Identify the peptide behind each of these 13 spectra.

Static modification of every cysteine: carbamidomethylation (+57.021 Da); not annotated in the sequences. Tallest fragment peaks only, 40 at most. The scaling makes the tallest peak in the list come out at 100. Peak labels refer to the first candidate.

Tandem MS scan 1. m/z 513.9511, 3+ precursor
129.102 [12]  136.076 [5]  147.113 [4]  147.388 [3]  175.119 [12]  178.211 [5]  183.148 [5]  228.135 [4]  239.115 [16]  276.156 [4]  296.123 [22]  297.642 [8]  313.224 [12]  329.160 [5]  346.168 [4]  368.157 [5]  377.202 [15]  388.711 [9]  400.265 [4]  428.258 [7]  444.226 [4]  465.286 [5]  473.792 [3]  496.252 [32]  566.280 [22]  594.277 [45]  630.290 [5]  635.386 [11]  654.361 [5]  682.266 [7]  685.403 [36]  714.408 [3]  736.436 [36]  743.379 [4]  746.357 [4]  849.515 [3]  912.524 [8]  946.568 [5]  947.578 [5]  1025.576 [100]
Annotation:
| m/z | ion |
|---|---|
| 175.119 | y1 |
| 635.386 | y5 |
| 736.436 | y6 |
| 849.515 | y7 |
| 946.568 | y8 |
| 473.792 | y8 2+ |
| 329.160 | b3 |
| 594.277 | b5 |
| 297.642 | b5 2+ |
| 346.168 | b6 2+ |
| 444.226 | b8-H2O 2+ |
| 566.280 | a5 |
| 947.578 | y8 M+1 |
Best hit: GRDQHPLTFLTVR
Estimated confidence: almost certain
Modifications: none
Intensity explained: 32%

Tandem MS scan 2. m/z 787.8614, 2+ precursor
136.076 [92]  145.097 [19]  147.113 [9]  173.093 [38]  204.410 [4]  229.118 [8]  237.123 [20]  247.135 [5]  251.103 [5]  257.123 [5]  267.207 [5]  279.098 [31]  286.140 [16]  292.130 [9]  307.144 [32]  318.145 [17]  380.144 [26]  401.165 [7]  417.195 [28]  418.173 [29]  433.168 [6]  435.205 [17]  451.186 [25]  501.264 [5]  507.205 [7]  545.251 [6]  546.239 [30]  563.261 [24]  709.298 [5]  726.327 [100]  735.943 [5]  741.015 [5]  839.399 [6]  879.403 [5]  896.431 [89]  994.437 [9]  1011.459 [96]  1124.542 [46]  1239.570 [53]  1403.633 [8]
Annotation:
| m/z | ion |
|---|---|
| 147.113 | y1 |
| 307.144 | y2 |
| 435.205 | y3 |
| 563.261 | y4 |
| 726.327 | y5 |
| 896.431 | y7 |
| 1011.459 | y8 |
| 1124.542 | y9 |
| 1239.570 | y10 |
| 173.093 | b2 |
| 451.186 | b4 |
| 417.195 | y3-H2O |
| 418.173 | y3-NH3 |
| 545.251 | y4-H2O |
| 546.239 | y4-NH3 |
| 709.298 | y5-NH3 |
| 879.403 | y7-NH3 |
| 318.145 | b3-H2O |
| 433.168 | b4-H2O |
| 145.097 | a2 |
| 229.118 | int. DL |
| 251.103 | int. YD-CO |
| 257.123 | int. QQ |
| 279.098 | int. YD |
| 286.140 | int. LDG |
| 292.130 | int. YQ |
| 380.144 | int. TYD |
| 401.165 | int. DLDG |
| 136.076 | imm Y |
Best hit: ATYDLDGIYQQCK
Estimated confidence: almost certain
Modifications: only the fixed ones
Intensity explained: 92%

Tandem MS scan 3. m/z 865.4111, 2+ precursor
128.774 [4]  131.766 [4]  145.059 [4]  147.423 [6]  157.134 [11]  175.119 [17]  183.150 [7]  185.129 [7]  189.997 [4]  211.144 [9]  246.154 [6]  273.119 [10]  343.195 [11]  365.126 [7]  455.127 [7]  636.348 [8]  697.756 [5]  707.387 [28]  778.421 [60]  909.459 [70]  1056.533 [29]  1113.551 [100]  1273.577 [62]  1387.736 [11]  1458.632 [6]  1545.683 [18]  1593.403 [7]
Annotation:
| m/z | ion |
|---|---|
| 175.119 | y1 |
| 246.154 | y2 |
| 636.348 | y5 |
| 707.387 | y6 |
| 778.421 | y7 |
| 909.459 | y8 |
| 1056.533 | y9 |
| 1113.551 | y10 |
| 1273.577 | y11 |
| 1545.683 | y14 |
| 185.129 | b2 |
| 157.134 | a2 |
| 145.059 | int. SG |
| 273.119 | int. SGQ |
| 365.126 | int. CGF |
Best hit: ALSGQCGFMAANLYAR
Estimated confidence: almost certain
Modifications: only the fixed ones
Intensity explained: 85%

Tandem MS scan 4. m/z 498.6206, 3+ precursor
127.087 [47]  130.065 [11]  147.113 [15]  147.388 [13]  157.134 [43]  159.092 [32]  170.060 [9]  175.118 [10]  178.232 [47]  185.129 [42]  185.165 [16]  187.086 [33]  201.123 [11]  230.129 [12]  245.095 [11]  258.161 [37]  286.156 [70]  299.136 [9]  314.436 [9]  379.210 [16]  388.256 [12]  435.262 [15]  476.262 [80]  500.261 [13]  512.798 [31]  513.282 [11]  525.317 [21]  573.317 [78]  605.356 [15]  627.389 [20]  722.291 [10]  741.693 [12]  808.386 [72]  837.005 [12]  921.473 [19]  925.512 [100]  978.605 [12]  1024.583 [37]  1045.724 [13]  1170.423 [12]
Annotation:
| m/z | ion |
|---|---|
| 147.113 | y1 |
| 388.256 | y3 |
| 525.317 | y4 |
| 925.512 | y8 |
| 1024.583 | y9 |
| 512.798 | y9 2+ |
| 286.156 | b2 |
| 258.161 | a2 |
| 379.210 | int. LHQ |
| 159.092 | imm W |
Best hit: VWALVGTELHQIK
Estimated confidence: almost certain
Modifications: none
Intensity explained: 34%

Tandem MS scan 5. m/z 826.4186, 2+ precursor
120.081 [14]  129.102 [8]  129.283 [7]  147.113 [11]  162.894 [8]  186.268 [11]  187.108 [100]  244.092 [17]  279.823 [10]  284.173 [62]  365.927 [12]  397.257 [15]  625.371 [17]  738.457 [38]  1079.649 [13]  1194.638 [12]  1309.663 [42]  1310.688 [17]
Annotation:
| m/z | ion |
|---|---|
| 147.113 | y1 |
| 284.173 | y2 |
| 397.257 | y3 |
| 625.371 | y5 |
| 738.457 | y6 |
| 1194.638 | y10 |
| 1309.663 | y11 |
| 129.102 | y1-H2O |
| 187.108 | a2 |
| 244.092 | int. QD |
Best hit: DVQDDNNLLDLIHK
Estimated confidence: almost certain
Modifications: none
Intensity explained: 78%

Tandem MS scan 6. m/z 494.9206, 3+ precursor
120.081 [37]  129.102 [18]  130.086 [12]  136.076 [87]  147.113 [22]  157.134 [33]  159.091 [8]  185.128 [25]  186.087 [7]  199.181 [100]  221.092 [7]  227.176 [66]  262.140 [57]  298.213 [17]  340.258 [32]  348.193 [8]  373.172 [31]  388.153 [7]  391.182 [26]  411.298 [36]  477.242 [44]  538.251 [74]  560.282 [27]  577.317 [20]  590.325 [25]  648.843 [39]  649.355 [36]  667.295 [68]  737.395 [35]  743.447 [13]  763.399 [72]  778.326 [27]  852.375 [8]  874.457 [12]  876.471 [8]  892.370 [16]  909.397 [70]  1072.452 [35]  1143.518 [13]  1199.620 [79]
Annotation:
| m/z | ion |
|---|---|
| 147.113 | y1 |
| 262.140 | y2 |
| 391.182 | y3 |
| 538.251 | y4 |
| 667.295 | y5 |
| 852.375 | y7 |
| 909.397 | y8 |
| 1072.452 | y9 |
| 227.176 | b2 |
| 340.258 | b3 |
| 411.298 | b4 |
| 129.102 | y1-H2O |
| 130.086 | y1-NH3 |
| 373.172 | y3-H2O |
| 778.326 | y6-NH3 |
| 892.370 | y8-NH3 |
| 199.181 | a2 |
| 157.134 | int. LA-CO |
| 185.128 | int. LA |
| 186.087 | int. GQ |
| 221.092 | int. YG |
| 298.213 | int. LLA |
| 348.193 | int. LAY |
| 120.081 | imm F |
| 136.076 | imm Y |
Best hit: LLLAYGGQEFEDK
Estimated confidence: almost certain
Modifications: none
Intensity explained: 68%

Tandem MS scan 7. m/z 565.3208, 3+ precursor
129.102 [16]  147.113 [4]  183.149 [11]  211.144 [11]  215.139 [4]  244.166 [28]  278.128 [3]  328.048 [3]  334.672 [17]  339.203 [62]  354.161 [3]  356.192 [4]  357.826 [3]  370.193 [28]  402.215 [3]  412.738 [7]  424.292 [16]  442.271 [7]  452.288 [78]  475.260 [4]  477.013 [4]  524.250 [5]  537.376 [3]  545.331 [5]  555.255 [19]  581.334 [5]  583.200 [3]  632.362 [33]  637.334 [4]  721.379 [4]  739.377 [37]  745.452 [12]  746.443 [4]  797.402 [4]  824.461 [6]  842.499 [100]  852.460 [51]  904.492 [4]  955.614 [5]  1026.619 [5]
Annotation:
| m/z | ion |
|---|---|
| 147.113 | y1 |
| 244.166 | y2 |
| 545.331 | y5 |
| 632.362 | y6 |
| 745.452 | y7 |
| 842.499 | y8 |
| 1026.619 | y10 |
| 555.255 | b5 |
| 278.128 | b5 2+ |
| 334.672 | b6 2+ |
| 739.377 | b7 |
| 370.193 | b7 2+ |
| 852.460 | b8 |
| 475.260 | b9 2+ |
| 129.102 | y1-H2O |
| 824.461 | a8 |
| 183.149 | int. LP-CO |
| 211.144 | int. LP |
Best hit: SKSDHLALPLSTSLPK
Estimated confidence: almost certain
Modifications: none
Intensity explained: 62%

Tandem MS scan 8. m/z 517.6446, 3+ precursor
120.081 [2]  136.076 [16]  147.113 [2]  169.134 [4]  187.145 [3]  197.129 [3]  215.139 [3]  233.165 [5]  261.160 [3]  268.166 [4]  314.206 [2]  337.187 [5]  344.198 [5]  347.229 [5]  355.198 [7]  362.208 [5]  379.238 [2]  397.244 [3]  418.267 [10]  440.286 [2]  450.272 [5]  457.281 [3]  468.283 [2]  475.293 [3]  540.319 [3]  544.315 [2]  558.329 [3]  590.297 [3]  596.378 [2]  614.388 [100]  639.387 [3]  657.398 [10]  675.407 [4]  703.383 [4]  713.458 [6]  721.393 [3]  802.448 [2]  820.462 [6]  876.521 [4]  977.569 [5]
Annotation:
| m/z | ion |
|---|---|
| 147.113 | y1 |
| 347.229 | y3 |
| 418.267 | y4 |
| 614.388 | y6 |
| 713.458 | y7 |
| 876.521 | y8 |
| 977.569 | y9 |
| 397.244 | y11 3+ |
| 261.160 | b2 |
| 362.208 | b3 |
| 475.293 | b4 |
| 675.407 | b6 |
| 596.378 | y6-H2O |
| 344.198 | b3-H2O |
| 457.281 | b4-H2O |
| 657.398 | b6-H2O |
| 820.462 | b7-H2O |
| 233.165 | a2 |
| 169.134 | int. VP-CO |
| 187.145 | int. TL-CO |
| 197.129 | int. VP |
| 215.139 | int. TL |
| 268.166 | int. PVA |
| 314.206 | int. TLV |
| 355.198 | int. PVAS |
| 468.283 | int. PVASI |
| 120.081 | imm F |
| 136.076 | imm Y |
Best hit: LFTLVTYVPVASIK
Estimated confidence: almost certain
Modifications: none
Intensity explained: 86%

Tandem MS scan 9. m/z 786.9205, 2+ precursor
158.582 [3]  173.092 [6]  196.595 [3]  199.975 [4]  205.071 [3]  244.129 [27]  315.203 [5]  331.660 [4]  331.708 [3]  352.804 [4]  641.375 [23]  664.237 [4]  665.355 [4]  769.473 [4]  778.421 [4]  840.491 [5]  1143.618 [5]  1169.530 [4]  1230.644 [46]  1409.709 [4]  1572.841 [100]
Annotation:
| m/z | ion |
|---|---|
| 641.375 | y6 |
| 769.473 | y7 |
| 840.491 | y8 |
| 1143.618 | y11 |
| 1230.644 | y12 |
| 665.355 | y13 2+ |
| 173.092 | b2 |
| 244.129 | b3 |
| 1409.709 | b15-NH3 |
| 778.421 | precursor-NH3 2+ |
| 1572.841 | precursor |
Best hit: TAAVSSSEAKPSGRPK
Estimated confidence: highly likely
Modifications: none
Intensity explained: 86%

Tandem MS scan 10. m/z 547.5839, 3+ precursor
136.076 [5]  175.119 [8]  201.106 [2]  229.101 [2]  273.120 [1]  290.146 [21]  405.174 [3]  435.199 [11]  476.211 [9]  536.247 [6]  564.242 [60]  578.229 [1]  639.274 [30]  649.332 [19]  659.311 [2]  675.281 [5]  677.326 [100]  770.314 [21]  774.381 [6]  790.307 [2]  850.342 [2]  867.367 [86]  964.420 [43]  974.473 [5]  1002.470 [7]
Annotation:
| m/z | ion |
|---|---|
| 175.119 | y1 |
| 290.146 | y2 |
| 405.174 | y3 |
| 476.211 | y4 |
| 639.274 | y5 |
| 770.314 | y6 |
| 867.367 | y7 |
| 964.420 | y8 |
| 435.199 | b3 |
| 564.242 | b4 |
| 677.326 | b5 |
| 774.381 | b6 |
| 1002.470 | b8 |
| 273.120 | y2-NH3 |
| 850.342 | y7-NH3 |
| 659.311 | b5-H2O |
| 536.247 | a4 |
| 649.332 | a5 |
| 974.473 | a8 |
| 201.106 | int. PM-CO |
| 229.101 | int. PM |
| 578.229 | int. PMYAD |
| 675.281 | int. PPMYAD |
| 136.076 | imm Y |
Best hit: RYDELPPMYADDR
Estimated confidence: almost certain
Modifications: none
Intensity explained: 100%

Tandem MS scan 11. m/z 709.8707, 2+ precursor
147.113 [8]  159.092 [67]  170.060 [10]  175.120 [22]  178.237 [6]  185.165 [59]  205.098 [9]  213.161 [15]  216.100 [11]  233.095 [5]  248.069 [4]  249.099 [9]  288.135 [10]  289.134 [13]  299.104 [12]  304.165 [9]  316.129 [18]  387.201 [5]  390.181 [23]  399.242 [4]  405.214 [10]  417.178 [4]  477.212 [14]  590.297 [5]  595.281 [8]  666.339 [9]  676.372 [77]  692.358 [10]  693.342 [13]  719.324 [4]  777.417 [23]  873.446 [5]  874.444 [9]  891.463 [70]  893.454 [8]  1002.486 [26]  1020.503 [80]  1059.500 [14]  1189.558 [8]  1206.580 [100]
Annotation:
| m/z | ion |
|---|---|
| 147.113 | y1 |
| 676.372 | y6 |
| 777.417 | y7 |
| 891.463 | y8 |
| 1020.503 | y9 |
| 1206.580 | y10 |
| 213.161 | b2 |
| 399.242 | b3 |
| 873.446 | y8-H2O |
| 874.444 | y8-NH3 |
| 1002.486 | y9-H2O |
| 1189.558 | y10-NH3 |
| 595.281 | y10-NH3 2+ |
| 185.165 | a2 |
| 233.095 | int. TM |
| 288.135 | int. WE-CO |
| 316.129 | int. WE |
| 417.178 | int. PSTM |
| 159.092 | imm W |
Best hit: VIWENTPSTMIK
Estimated confidence: almost certain
Modifications: none
Intensity explained: 73%

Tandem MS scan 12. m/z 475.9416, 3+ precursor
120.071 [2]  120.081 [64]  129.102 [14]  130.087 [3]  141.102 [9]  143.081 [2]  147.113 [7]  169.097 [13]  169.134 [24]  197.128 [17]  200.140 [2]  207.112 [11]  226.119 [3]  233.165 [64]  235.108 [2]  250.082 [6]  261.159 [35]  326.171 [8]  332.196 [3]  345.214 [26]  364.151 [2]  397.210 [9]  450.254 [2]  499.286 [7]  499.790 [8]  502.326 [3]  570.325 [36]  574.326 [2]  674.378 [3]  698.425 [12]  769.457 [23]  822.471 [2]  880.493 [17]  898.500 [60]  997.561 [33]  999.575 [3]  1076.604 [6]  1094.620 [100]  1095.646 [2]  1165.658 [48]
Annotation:
| m/z | ion |
|---|---|
| 147.113 | y1 |
| 345.214 | y3 |
| 570.325 | y5 |
| 698.425 | y6 |
| 769.457 | y7 |
| 898.500 | y8 |
| 997.561 | y9 |
| 499.286 | y9 2+ |
| 1094.620 | y10 |
| 1165.658 | y11 |
| 261.159 | b2 |
| 332.196 | b3 |
| 129.102 | y1-H2O |
| 130.087 | y1-NH3 |
| 880.493 | y8-H2O |
| 1076.604 | y10-H2O |
| 574.326 | y11-H2O 2+ |
| 233.165 | a2 |
| 141.102 | int. AP-CO |
| 169.097 | int. AP |
| 169.134 | int. PV-CO |
| 197.128 | int. PV |
| 200.140 | int. AK |
| 226.119 | int. PQ |
| 326.171 | int. PVE |
| 397.210 | int. APVE |
| 120.081 | imm F |
| 499.790 | y9 2+ M+1 |
Best hit: FLAPVEAKPQPTK
Estimated confidence: almost certain
Modifications: none
Intensity explained: 94%

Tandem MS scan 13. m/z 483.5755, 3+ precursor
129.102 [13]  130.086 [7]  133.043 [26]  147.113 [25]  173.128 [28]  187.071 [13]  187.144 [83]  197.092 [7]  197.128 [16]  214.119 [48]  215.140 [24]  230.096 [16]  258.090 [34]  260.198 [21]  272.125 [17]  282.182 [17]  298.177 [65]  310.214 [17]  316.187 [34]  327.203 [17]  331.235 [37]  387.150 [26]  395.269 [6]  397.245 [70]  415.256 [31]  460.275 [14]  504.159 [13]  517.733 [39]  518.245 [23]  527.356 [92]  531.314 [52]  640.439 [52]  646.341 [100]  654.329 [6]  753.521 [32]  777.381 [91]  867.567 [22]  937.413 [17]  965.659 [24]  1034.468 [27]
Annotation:
| m/z | ion |
|---|---|
| 147.113 | y1 |
| 260.198 | y2 |
| 331.235 | y3 |
| 460.275 | y4 |
| 531.314 | y5 |
| 646.341 | y6 |
| 777.381 | y7 |
| 937.413 | y8 |
| 1034.468 | y9 |
| 517.733 | y9 2+ |
| 215.140 | b2 |
| 316.187 | b3 |
| 415.256 | b4 |
| 129.102 | y1-H2O |
| 130.086 | y1-NH3 |
| 197.128 | b2-H2O |
| 298.177 | b3-H2O |
| 397.245 | b4-H2O |
| 654.329 | b6-H2O |
| 187.144 | a2 |
| 187.071 | int. DA |
| 230.096 | int. PC-CO |
| 258.090 | int. PC |
| 272.125 | int. AEA |
| 387.150 | int. DAEA |
| 504.159 | int. PCMD |
| 133.043 | imm C(cam) |
Best hit: TLTVPCMDAEALK
Estimated confidence: almost certain
Modifications: only the fixed ones
Intensity explained: 70%

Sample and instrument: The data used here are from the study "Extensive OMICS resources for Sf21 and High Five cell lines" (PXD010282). Organisms in this study: Spodoptera frugiperda and Trichoplusia ni. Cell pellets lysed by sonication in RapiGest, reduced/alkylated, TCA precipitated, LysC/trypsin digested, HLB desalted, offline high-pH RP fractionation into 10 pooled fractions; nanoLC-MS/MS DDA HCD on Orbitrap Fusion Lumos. The digest was prepared with trypsin. Processing: isotope clusters collapsed and converted to charge 1; other peaks left as measured.